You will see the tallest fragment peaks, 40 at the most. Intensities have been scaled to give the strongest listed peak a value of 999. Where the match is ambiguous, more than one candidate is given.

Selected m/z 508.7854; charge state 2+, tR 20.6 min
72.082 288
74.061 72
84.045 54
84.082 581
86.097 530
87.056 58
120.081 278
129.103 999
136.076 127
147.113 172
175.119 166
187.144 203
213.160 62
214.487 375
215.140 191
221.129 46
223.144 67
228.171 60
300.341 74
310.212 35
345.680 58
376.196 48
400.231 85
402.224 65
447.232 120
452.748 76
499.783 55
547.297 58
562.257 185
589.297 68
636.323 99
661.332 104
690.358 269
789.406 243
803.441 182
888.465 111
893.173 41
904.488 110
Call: KVQNFPQR 0.99
Modifications: none
Elemental formula: C45H73N15O12
Precursor error: -0.1 ppm
Explained intensity: 33%
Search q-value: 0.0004
Protein match: 60S ribosomal protein L35, putative (PF3D7_1124900, Q8IIB4)
Taxon: Plasmodium falciparum
Order not fixed by the main ion series: P6-Q7
Peak labels: {"y1": 175.119, "y3": 400.231, "y4": 547.297, "y5": 661.332, "y6": 789.406, "y7": 888.465, "b2": 228.171, "precursor-H2O(2+)": 499.783, "imm V": 72.082, "imm Q-NH3": 84.045, "imm K-NH3": 84.082, "imm N": 87.056, "imm F": 120.081}

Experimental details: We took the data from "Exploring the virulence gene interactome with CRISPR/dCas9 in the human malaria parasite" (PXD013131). The specimen is from Plasmodium falciparum 3D7. The study identifies proteins associated with var virulence gene regulatory elements in Plasmodium falciparum by targeting a tagged, catalytically inactive Cas9 to var promoters or introns, cross-linking, and immunoprecipitating chromatin for label-free proteomics. A non-targeted dCas9 strain served as background control, with replicate immunoprecipitations per strain. Sample conditions: strain: 3D7. The peptides come from proteins digested with trypsin. Measured on Q Exactive HF-X (HCD).